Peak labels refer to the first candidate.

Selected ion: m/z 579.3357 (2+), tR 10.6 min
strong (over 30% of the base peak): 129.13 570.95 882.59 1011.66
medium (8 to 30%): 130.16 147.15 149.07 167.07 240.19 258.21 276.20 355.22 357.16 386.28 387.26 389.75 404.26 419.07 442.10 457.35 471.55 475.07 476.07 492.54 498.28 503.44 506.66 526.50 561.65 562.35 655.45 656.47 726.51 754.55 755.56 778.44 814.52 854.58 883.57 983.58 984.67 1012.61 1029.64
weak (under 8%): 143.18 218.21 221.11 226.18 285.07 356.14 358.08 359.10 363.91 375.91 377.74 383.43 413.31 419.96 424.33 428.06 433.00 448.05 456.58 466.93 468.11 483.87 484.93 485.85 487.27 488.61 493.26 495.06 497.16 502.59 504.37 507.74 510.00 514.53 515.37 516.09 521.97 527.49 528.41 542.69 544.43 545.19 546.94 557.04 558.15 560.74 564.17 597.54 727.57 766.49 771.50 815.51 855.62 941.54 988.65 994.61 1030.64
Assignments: 147.15: y1 | 276.20: y2 | 404.26: y3 | 503.44: y4 | 413.31: b3 | 526.50: b4 | 655.45: b5 | 754.55: b6 | 882.59: b7 | 1011.66: b8 | 258.21: y2-H2O | 386.28: y3-H2O | 983.58: y8-H2O | 994.61: b8-NH3 | 129.13: a1 | 726.51: a6 | 854.58: a7 | 504.37: y4 M+1 | 527.49: b4 M+1 | 656.47: b5 M+1 | 755.56: b6 M+1 | 883.57: b7 M+1 | 984.67: y8-H2O M+1 | 1012.61: b8 M+1
Top candidate: RKQIEVQEK
Probability: 99%
Modified residues: none
Theoretical neutral mass: 1156.6564 Da
Error: +0.4 ppm
Bonds covered: 6 of 8
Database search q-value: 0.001
Protein match: Band 7 domain-containing protein (A0A913WYE1)
Position in protein: 265-273

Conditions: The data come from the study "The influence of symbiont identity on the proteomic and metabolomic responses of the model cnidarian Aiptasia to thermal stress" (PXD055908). The sample was taken from Exaiptasia diaphana. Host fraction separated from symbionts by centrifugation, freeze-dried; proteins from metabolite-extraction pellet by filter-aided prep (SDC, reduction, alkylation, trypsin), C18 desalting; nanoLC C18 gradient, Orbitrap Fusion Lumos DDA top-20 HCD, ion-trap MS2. The sample: material: host tissue fraction (symbionts removed). Protein digestion was performed with trypsin. Setup: Orbitrap Fusion Lumos, HCD. Fragments were measured at unit resolution, so match them within 0.5 m/z.